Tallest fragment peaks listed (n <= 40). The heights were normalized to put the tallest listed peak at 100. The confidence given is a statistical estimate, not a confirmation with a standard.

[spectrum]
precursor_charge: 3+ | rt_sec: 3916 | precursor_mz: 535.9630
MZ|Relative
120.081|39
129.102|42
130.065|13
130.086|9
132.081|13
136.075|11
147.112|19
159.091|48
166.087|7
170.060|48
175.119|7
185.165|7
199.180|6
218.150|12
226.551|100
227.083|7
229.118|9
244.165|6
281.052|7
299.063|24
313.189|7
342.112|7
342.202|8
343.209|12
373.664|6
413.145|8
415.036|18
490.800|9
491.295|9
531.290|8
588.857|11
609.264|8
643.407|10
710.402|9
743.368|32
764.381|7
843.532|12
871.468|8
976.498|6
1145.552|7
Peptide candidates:
1) WGDAPVHSIGAALLAK [0.90]
Modifications: none; Elemental formula: C74H116N20O20; Calculated monoisotopic mass: 1604.8675 Da; Mass error: -0.2 ppm; Explained intensity: 29%; Measured neutral mass: 1604.867 Da
Fragment matches: y1 (147.112), y2 (218.150), y7 (643.407), y9 (843.532), y10++ (490.800), y12++ (588.857), y15++ (710.402), y1-H2O (129.102), y1-NH3 (130.086), internal-IGAA (313.189), imm. W (159.091)

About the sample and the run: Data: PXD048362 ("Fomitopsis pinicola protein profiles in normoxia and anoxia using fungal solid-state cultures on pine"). Biological source: Fomitopsis pinicola. Enzyme: trypsin. Instrument used: Orbitrap Exploris 480.